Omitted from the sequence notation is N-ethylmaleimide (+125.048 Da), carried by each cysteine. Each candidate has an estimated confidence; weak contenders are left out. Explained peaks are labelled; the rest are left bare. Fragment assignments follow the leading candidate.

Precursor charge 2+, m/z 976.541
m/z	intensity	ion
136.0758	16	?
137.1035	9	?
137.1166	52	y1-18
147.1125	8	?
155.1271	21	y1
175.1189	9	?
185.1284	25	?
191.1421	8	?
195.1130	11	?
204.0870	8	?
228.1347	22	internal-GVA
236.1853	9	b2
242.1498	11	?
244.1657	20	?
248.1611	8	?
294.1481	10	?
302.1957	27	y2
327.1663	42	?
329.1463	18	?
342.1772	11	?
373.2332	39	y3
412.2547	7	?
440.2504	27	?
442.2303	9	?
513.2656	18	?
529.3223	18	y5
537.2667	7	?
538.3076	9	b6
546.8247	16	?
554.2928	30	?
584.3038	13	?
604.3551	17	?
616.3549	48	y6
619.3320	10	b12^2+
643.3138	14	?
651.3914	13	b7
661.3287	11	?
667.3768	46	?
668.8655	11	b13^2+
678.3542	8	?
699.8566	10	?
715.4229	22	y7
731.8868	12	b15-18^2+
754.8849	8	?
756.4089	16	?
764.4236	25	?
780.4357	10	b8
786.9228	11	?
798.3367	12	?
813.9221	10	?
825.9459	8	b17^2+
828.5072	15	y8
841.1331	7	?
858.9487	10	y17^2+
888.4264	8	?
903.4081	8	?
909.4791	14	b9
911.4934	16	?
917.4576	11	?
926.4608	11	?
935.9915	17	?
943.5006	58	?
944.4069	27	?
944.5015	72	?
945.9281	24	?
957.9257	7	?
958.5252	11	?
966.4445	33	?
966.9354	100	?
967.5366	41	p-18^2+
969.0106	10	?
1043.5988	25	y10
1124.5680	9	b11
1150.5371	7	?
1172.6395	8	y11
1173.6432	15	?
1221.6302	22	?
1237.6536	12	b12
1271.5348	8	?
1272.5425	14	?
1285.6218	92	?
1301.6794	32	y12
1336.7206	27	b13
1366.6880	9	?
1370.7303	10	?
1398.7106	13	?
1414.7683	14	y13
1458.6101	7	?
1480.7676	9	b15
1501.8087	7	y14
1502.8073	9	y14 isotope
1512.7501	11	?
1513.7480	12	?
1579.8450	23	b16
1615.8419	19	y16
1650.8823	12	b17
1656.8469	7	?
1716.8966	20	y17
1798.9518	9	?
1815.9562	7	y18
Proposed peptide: K[Label:13C(6)15N(2)]VTGGSLEESQLVSGVAFK[Label:13C(6)15N(2)], probability 0.99
Chemical formula: C73[13C]12H142N18[15N]4O29 | Theoretical neutral mass: 1951.0597 Da | Taxon: Drosophila melanogaster

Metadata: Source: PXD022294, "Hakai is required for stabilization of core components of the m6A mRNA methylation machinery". The sample under study is from Drosophila melanogaster. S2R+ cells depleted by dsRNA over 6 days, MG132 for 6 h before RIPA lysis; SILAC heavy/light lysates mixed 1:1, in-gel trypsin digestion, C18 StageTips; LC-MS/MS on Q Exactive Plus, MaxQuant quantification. Sample details: strain: S2R+; material: cells; silac mix: Hakai knockdown (heavy) vs lacZ control knockdown (light), forward. The sample was digested using trypsin. Instrument: Q Exactive Plus; fragmentation: HCD.